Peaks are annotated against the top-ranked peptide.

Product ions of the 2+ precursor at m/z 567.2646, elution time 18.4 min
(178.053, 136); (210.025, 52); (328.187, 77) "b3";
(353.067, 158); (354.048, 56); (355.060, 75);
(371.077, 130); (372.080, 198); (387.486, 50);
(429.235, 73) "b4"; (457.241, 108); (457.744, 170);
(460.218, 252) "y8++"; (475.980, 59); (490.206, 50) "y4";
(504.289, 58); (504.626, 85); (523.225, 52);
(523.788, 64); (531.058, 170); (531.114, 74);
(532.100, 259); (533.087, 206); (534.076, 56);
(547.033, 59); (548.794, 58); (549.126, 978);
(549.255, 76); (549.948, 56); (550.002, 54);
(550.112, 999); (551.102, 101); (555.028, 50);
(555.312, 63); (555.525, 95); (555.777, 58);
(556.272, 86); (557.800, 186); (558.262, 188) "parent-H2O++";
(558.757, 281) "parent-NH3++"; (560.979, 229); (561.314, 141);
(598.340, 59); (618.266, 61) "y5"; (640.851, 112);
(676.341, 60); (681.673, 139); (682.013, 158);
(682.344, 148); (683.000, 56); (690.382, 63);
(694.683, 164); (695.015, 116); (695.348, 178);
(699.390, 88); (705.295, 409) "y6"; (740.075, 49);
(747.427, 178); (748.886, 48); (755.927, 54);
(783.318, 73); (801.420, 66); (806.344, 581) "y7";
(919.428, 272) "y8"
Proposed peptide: VDITSQNHGY (0.99)
Modified residues: none
Chemical formula: C48H72N14O18
Error: -0.2 ppm
Matched intensity: 23%
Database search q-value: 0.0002
Precursor neutral mass: 1132.515 Da
Termini: one end was not made by the enzyme
Residues whose order the peaks leave open: V1-D2, N7-Y10

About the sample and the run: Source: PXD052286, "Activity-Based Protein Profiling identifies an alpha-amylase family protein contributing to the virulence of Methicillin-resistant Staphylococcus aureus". Sample origin: Staphylococcus aureus. Activity-based protein profiling was used to find active retaining glycosidases in methicillin-resistant Staphylococcus aureus as possible drug targets. Live USA300 JE2 cells were labelled with a cocktail of three biotinylated glycosidase probes or with DMSO vehicle, in three biological replicates, and the probe-bound proteins were enriched on streptavidin and identified by LC-MS/MS. Candidate enzymes were then tested by CRISPRi silencing for growth, biofilm formation and virulence. The protease used was trypsin. Peptides were fragmented with CID and the spectra were recorded on LTQ Orbitrap.